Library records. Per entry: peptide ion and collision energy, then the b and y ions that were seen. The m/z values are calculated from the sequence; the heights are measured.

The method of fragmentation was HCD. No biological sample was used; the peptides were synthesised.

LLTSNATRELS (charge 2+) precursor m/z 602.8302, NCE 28
106.050, 4 = y(1); 219.134, 6 = y(2); 227.175, 64 = b(2)
328.223, 15 = b(3); 395.706, 2 = y(7)²⁺; 415.255, 1 = b(4)
429.246, 3 = b(8)²⁺; 489.746, 12 = y(9)²⁺; 493.767, 34 = b(9)²⁺
504.278, 7 = y(4); 529.298, 2 = b(5); 546.288, 3 = y(10)²⁺
550.309, 7 = b(10)²⁺; 600.335, 3 = b(6); 605.325, 23 = y(5)
676.362, 16 = y(6); 790.405, 23 = y(7); 857.484, 4 = b(8)
877.437, 37 = y(8); 978.485, 100 = y(9); 986.527, 23 = b(9)
1091.569, 6 = y(10); 1099.611, 2 = b(10)

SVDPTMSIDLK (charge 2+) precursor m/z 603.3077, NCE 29
147.113, 6 = y(1); 187.108, 55 = b(2); 260.197, 21 = y(2)
302.135, 32 = b(3); 375.224, 8 = y(3); 404.218, 3 = y(7)²⁺
452.744, 52 = y(8)²⁺; 488.308, 5 = y(4); 510.258, 17 = y(9)²⁺
575.340, 26 = y(5); 706.380, 24 = y(6); 807.428, 28 = y(7)
904.481, 100 = y(8); 1019.508, 90 = y(9)

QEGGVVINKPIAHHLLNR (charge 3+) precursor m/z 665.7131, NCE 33
175.119, 13 = y(1); 258.108, 16 = b(2); 289.162, 5 = y(2)
326.698, 14 = y(5)²⁺; 372.151, 4 = b(4); 395.228, 11 = y(6)²⁺
402.246, 13 = y(3); 430.746, 9 = y(7)²⁺; 471.220, 2 = b(5)
487.288, 4 = y(8)²⁺; 515.330, 24 = y(4); 535.815, 57 = y(9)²⁺
599.862, 24 = y(10)²⁺; 652.389, 41 = y(5); 656.883, 35 = y(11)²⁺
713.425, 49 = y(12)²⁺; 762.960, 43 = y(13)²⁺; 789.448, 24 = y(6)
812.494, 5 = y(14)²⁺; 841.005, 3 = y(15)²⁺; 860.485, 24 = y(7)
869.515, 31 = y(16)²⁺; 934.037, 6 = y(17)²⁺; 973.569, 8 = y(8)
1070.622, 100 = y(9); 1198.717, 5 = y(10); 1312.760, 8 = y(11)